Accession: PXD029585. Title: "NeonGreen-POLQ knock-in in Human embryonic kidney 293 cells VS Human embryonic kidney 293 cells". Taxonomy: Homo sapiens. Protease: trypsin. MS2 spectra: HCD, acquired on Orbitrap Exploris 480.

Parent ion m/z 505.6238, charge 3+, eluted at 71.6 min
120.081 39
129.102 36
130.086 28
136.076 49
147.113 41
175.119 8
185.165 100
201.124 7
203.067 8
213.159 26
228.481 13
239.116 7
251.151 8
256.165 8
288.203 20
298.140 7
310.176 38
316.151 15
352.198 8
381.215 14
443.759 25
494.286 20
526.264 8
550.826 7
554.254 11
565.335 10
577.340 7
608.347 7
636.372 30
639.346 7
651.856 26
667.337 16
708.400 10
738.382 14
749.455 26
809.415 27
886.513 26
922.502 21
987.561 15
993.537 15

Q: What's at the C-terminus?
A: It is lysine (K).

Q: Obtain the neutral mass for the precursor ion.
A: The value is 1513.850 Da, the product of (m/z − 1.00728) and 3.

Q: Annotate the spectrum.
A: 147.11 y1 | 310.18 y2 | 381.22 y3 | 565.34 y5 | 636.37 y6 | 749.46 y7 | 886.51 y8 | 443.76 y8 2+ | 987.56 y9 | 494.29 y9 2+ | 550.83 y10 2+ | 608.35 y11 2+ | 651.86 y12 2+ | 708.40 y13 2+ | 213.16 b2 | 129.10 y1-H2O | 130.09 y1-NH3 | 185.17 a2 | 201.12 internal LS | 203.07 internal SD | 239.12 internal TH | 251.15 internal HL | 256.17 internal LAA | 298.14 internal LSD-H2O | 316.15 internal LSD | 352.20 internal LTH | 136.08 immonium Y

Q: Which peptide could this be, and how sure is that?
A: VLSDLTHLAALAYK
Confidence in the match: 99%
Alternatives: n/a

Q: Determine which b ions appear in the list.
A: b2.

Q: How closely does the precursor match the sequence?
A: We calculate m/z 505.6241, so the error is -0.6 ppm.

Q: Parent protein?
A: Tigger transposable element-derived protein 5 (TIGD5, Q53EQ6), residues 509 to 522.